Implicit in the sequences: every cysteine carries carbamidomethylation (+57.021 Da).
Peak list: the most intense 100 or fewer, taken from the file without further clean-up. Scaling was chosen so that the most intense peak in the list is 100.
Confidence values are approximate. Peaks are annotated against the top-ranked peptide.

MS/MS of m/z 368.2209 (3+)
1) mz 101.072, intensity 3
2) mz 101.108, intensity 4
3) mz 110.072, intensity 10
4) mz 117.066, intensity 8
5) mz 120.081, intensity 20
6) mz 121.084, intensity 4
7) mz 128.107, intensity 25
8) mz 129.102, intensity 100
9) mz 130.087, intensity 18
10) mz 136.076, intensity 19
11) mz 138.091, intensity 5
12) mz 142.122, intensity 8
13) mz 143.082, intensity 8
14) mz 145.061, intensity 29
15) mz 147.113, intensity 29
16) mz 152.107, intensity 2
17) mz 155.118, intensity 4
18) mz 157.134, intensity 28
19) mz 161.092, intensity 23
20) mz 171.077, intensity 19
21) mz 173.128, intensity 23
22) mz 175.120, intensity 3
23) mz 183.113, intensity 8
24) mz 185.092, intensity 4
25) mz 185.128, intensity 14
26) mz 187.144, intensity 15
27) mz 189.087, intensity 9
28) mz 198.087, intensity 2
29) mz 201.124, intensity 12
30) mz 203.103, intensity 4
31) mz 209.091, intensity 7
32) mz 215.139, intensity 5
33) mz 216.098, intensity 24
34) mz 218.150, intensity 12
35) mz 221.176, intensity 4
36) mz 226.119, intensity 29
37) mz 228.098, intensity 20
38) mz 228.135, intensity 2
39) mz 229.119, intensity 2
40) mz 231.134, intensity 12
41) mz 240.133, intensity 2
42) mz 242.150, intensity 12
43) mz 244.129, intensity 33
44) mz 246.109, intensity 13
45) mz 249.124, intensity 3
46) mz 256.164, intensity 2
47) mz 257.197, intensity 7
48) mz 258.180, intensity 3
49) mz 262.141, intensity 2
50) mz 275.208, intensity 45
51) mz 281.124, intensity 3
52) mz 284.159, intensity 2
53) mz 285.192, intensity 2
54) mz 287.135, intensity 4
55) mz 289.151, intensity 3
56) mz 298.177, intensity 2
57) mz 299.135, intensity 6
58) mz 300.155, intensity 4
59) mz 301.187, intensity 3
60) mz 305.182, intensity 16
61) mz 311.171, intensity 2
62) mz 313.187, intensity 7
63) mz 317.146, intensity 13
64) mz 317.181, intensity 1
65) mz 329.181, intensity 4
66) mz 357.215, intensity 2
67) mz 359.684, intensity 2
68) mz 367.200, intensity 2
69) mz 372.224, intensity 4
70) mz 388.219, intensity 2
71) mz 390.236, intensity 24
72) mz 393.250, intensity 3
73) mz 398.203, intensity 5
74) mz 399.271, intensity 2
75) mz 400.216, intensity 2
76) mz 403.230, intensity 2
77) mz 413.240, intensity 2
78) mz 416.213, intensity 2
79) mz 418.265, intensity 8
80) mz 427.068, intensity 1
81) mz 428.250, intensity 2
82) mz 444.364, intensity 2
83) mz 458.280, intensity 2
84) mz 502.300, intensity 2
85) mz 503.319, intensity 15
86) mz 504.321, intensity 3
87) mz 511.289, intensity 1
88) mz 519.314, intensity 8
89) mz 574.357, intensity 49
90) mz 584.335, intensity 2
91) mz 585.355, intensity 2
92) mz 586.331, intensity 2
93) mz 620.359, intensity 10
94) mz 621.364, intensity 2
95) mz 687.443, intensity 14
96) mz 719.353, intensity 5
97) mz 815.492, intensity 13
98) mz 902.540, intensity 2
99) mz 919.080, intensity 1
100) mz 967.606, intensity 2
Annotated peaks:
147.113  y1
275.208  y2
390.236  y3
503.319  y4
574.357  y5
687.443  y6
815.492  y8
902.540  y9
502.300  y10^2
201.124  b2
416.213  b5
129.102  y1-H2O
130.087  y1-NH3
257.197  y2-H2O
258.180  y2-NH3
372.224  y3-H2O
183.113  b2-H2O
398.203  b5-H2O
511.289  b6-H2O
173.128  a2
388.219  a5
198.087  internal-SGA-H2O
216.098  internal-SGA
228.098  internal-TSG-H2O
242.150  internal-GAI
246.109  internal-TSG
300.155  internal-AID
313.187  internal-GAIA
317.146  internal-TSGA
329.181  internal-SGAI
357.215  internal-IDK
413.240  internal-IAID
428.250  internal-AIDK
101.108  immonium K
504.321  y4 13C
Peptide call: VTSGAIAIDKK (confidence 99%)
Modified residues: none
Chemical formula: C48H87N13O16
Theoretical neutral mass: 1101.6394 Da
Mass error: +1.4 ppm
Explained intensity: 50%
Measured neutral mass: 1101.641 Da
Stretches of unproven order: G4-A5

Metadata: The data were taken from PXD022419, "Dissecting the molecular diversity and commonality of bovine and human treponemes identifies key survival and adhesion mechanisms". Recorded for this sample: material: cell pellet. The protease used was trypsin. Mass spectrometer used: Q Exactive.